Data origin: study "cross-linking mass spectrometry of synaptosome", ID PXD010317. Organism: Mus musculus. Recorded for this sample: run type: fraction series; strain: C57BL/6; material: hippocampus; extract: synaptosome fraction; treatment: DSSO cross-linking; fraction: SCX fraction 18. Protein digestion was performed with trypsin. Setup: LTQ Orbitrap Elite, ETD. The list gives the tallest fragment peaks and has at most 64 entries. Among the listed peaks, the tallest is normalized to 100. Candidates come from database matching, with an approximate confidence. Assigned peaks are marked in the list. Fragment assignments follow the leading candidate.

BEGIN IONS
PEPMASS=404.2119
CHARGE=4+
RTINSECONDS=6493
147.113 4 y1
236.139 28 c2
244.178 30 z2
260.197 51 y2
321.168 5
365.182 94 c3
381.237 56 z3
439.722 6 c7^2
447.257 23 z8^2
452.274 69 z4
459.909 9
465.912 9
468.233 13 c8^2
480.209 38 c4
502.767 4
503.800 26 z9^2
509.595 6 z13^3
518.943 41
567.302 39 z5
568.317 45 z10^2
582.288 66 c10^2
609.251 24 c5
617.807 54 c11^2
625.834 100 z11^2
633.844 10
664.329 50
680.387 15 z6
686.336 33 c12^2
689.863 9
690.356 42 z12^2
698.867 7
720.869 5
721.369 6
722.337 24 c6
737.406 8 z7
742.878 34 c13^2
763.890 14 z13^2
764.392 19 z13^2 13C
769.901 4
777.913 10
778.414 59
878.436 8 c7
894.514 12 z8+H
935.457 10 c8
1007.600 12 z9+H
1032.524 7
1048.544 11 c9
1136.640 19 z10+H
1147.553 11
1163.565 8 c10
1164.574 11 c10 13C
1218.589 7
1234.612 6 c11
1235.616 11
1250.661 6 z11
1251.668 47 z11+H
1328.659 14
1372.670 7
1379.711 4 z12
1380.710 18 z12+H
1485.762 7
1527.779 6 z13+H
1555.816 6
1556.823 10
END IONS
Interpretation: AFEDELRGLDAHLK
Confidence: 99%
Formula: C71H112N20O23
Calculated mass: 1612.8209 Da
Precursor mass error: -1.5 ppm
Cleavages seen: 13 of 13
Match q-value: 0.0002
Source protein: Spectrin beta chain, erythrocytic (Sptb, P15508)
Location: 673-686
Taxon: Mus musculus
Order taken from the database: none